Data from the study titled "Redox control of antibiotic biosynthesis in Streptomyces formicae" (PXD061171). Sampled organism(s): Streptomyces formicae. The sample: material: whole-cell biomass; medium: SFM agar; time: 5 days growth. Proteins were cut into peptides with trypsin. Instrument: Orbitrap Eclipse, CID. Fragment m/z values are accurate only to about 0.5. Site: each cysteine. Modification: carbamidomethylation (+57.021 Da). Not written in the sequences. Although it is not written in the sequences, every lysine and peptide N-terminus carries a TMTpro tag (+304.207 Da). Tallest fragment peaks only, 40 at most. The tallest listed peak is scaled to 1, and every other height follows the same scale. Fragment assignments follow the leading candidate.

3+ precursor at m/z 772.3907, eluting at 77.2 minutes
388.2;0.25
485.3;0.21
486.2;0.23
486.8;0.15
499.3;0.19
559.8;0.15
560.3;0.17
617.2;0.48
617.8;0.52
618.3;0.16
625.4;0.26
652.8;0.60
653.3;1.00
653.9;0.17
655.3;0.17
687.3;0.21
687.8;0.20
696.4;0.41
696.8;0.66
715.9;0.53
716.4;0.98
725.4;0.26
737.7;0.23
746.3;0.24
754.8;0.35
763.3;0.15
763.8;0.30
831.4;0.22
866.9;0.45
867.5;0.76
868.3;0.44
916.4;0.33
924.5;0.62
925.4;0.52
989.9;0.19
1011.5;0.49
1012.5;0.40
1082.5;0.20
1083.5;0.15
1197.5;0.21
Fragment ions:
mz,ion
485.3,y3
655.3,y5
867.5,y7
924.5,y8
1011.5,y9
1082.5,y10
1197.5,y11
499.3,b2
388.2,b4²⁺
560.3,b7²⁺
617.8,b8²⁺
653.3,b9²⁺
696.8,b10²⁺
916.4,b15²⁺
989.9,b16²⁺
715.9,b11-H2O²⁺
868.3,y7 13C
1012.5,y9 13C
1083.5,y10 13C
First choice: GHLYLTEDASGPN(+0.98)GLFYR 0.90
Elemental formula: C99[13C]7H156N24[15N]2O32
Monoisotopic mass: 2314.1555 Da
Precursor error: -2.2 ppm
Explained intensity: 53%
Bond coverage: 10 of 17
Source protein: Secreted protein (KY5_1819c, A0A291Q5S1)